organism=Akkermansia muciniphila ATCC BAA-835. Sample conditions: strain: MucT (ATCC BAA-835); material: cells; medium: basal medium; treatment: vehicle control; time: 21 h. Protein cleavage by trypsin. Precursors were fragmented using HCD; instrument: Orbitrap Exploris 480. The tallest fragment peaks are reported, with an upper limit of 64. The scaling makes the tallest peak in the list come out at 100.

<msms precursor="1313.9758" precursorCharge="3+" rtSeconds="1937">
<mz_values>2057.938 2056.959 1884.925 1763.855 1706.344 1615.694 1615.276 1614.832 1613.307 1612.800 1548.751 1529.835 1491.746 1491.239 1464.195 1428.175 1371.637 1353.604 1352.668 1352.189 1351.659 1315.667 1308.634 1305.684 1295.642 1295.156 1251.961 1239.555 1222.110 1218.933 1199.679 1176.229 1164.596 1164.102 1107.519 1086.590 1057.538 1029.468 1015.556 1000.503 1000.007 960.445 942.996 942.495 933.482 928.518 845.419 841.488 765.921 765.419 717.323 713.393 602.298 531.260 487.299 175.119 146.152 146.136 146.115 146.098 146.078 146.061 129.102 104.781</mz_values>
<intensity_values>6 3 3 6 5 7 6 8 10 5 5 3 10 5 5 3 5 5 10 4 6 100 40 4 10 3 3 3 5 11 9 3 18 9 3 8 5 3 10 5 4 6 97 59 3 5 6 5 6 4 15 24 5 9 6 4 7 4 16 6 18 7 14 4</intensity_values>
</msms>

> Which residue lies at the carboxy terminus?
Arginine (R).

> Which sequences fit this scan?
MGVKDADKDFMIFDTLNDPQESKDLASSKPELQAR
Probability correct: 99%
Alternatives: nothing close

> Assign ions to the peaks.
175.119 [y1]; 487.299 [y4]; 531.260 [b5]; 602.298 [b6]; 713.393 [y6]; 717.323 [b7]; 765.419 [y14^2+]; 765.921 [y14^2+ isotope]; 841.488 [y7]; 845.419 [b8]; 928.518 [y8]; 933.482 [y17-H2O^2+]; 942.495 [y17^2+]; 942.996 [y17^2+ isotope]; 960.445 [b9]; 1000.007 [y18^2+]; 1000.503 [y18^2+ isotope]; 1015.556 [y9]; 1086.590 [y10]; 1107.519 [b10]; 1164.102 [y21^2+]; 1164.596 [y21^2+ isotope]; 1199.679 [y11]; 1295.156 [y23^2+]; 1529.835 [y14]; 2056.959 [b18]

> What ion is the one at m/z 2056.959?
Ion: b18. m/z: 2056.959. Corresponds to the first 18 residues (MGVKDADKDFMIFDTLND), charge 1+.